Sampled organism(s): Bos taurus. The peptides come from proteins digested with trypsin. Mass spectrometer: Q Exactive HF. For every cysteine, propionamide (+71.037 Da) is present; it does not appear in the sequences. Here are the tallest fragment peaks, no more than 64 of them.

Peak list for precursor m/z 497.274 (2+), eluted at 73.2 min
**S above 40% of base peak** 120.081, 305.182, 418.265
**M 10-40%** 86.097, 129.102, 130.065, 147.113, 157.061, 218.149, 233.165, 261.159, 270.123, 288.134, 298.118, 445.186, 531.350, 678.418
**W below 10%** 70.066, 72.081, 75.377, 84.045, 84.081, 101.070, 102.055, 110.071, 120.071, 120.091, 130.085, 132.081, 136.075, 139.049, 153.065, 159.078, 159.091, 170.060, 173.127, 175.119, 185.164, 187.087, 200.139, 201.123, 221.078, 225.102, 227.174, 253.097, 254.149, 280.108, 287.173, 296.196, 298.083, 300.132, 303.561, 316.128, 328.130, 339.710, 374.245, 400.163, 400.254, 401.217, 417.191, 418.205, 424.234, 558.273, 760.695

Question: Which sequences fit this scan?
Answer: EWFLLSAK, probability 0.99

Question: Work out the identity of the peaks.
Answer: [(147.11, "y1"), (218.15, "y2"), (305.18, "y3"), (418.27, "y4"), (531.35, "y5"), (678.42, "y6"), (339.71, "y6^2"), (316.13, "b2"), (129.10, "y1-18"), (130.09, "y1-17"), (200.14, "y2-18"), (201.12, "y2-17"), (287.17, "y3-18"), (400.25, "y4-18"), (424.23, "y7-17^2"), (298.12, "b2-18"), (445.19, "b3-18"), (558.27, "b4-18"), (102.06, "a1"), (288.13, "a2"), (159.08, "internal SA"), (227.17, "internal LL"), (233.17, "internal FL-28"), (261.16, "internal FL"), (374.25, "internal FLL"), (84.05, "immonium E-18"), (84.08, "immonium K-17"), (86.10, "immonium L/I"), (120.08, "immonium F"), (159.09, "immonium W")]